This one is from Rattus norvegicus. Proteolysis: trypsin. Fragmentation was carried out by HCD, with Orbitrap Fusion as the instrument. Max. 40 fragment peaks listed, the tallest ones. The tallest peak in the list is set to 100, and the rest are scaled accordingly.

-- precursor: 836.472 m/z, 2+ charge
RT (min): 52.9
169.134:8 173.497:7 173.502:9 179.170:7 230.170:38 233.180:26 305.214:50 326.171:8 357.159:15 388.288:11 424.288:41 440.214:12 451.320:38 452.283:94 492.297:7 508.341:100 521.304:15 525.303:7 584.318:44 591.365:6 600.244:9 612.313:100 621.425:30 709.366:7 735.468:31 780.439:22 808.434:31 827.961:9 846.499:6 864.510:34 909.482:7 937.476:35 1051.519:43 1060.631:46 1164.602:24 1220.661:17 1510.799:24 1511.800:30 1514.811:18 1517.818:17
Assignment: [+304.2071]-FC[+57.0215]PVENIGK[+304.2071] (0.99)
Modified residues: a TMTpro tag on the N-terminus, carbamidomethylation on C2 and a TMTpro tag on K9; Monoisotopic mass: 1670.9311 Da; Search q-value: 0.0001; Protein: Mitochondrial-processing peptidase subunit alpha (Pmpca, P20069); Residues: 223-231; Taxon: Rattus norvegicus
Explained peaks:
m/z 305.214: cleaved tag
m/z 326.171: internal PVE
m/z 357.159: internal C[+57.0215]PV
m/z 424.288: a1
m/z 440.214: internal PVEN
m/z 451.320: y1
m/z 452.283: b1
m/z 508.341: y2
m/z 584.318: a2
m/z 612.313: b2
m/z 621.425: y3
m/z 709.366: b3
m/z 735.468: y4
m/z 780.439: a4
m/z 808.434: b4
m/z 827.961: precursor-NH3++
m/z 846.499: y5-H2O
m/z 864.510: y5
m/z 909.482: a5
m/z 937.476: b5
m/z 1051.519: b6
m/z 1060.631: y7
m/z 1164.602: b7
m/z 1220.661: y8